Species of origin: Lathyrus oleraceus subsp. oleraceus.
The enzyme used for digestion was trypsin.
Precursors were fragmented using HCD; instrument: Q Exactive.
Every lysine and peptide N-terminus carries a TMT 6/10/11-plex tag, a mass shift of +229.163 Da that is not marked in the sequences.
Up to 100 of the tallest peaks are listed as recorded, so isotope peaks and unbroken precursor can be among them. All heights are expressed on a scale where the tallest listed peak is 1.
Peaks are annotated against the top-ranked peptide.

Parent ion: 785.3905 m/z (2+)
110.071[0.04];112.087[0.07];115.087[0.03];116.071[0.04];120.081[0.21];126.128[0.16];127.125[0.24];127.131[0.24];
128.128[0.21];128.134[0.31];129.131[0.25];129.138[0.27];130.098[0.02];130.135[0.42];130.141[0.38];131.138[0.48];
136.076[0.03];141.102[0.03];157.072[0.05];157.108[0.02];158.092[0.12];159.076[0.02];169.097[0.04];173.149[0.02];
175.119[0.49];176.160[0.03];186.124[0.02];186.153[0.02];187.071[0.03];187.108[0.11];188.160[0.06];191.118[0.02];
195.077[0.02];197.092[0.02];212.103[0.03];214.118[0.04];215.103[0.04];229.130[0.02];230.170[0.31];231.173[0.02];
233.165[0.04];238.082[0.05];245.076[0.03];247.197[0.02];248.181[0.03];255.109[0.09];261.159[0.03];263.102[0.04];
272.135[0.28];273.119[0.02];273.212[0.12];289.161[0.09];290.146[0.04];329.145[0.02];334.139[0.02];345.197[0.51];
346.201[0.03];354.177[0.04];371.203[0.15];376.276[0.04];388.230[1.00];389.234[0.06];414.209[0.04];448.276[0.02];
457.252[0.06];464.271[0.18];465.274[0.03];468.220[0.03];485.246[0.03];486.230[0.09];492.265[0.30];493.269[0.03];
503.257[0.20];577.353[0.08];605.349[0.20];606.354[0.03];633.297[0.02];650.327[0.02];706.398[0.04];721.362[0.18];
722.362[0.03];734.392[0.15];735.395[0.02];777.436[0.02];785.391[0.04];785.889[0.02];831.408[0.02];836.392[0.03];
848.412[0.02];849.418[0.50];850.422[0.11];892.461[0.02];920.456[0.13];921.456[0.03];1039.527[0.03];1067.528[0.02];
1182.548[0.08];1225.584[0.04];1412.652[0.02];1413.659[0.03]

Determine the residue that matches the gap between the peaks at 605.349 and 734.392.
The separation is 129.043, consistent with glutamate (E) at residue mass 129.043.

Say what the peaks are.
112.087 R-NH3 immonium
120.081 F immonium
126.128 reporter
127.125 reporter
127.131 reporter
128.128 reporter
128.134 reporter
129.131 reporter
129.138 reporter
130.135 reporter
130.141 reporter
131.138 reporter
157.108 y1-H2O
158.092 y1-NH3
159.076 DA-CO internal
175.119 y1
186.124 VN-CO internal
187.071 DA internal
187.108 N[Deamidated]V-CO internal
214.118 VN internal
215.103 N[Deamidated]V internal
230.170 tag ion
231.173 tag ion iso1
233.165 FL-CO internal
245.076 ED internal
261.159 FL internal
263.102 FN[Deamidated] internal
272.135 y2-NH3
289.161 y2
329.145 N[Deamidated]VN internal
334.139 DAF internal
345.197 b1
346.201 b1 iso1
371.203 y3-NH3
388.230 y3
389.234 y3 iso1
464.271 a2
465.274 a2 iso1
485.246 y4-H2O
486.230 y4-NH3
492.265 b2
493.269 b2 iso1
503.257 y4
577.353 a3
605.349 b3
606.354 b3 iso1
633.297 y5-NH3
650.327 y5
706.398 a4
721.362 y6
722.362 y6 iso1
734.392 b4
735.395 b4 iso1
785.391 p++
785.889 p++ iso1
831.408 b5-H2O
836.392 y7
849.418 b5
850.422 b5 iso1
892.461 a6
920.456 b6
921.456 b6 iso1
1039.527 a7
1067.528 b7
1182.548 b8
1225.584 y10

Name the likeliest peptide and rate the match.
1. DFLEDAFN[Deamidated]VNR, 0.99

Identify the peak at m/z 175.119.
m/z 175.119 is identified as y1, representing the last residue (R), charge 1+.

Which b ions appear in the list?
b1, b2, b3, b4, b5, b6, b7 and b8.

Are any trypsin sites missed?
Count: 0.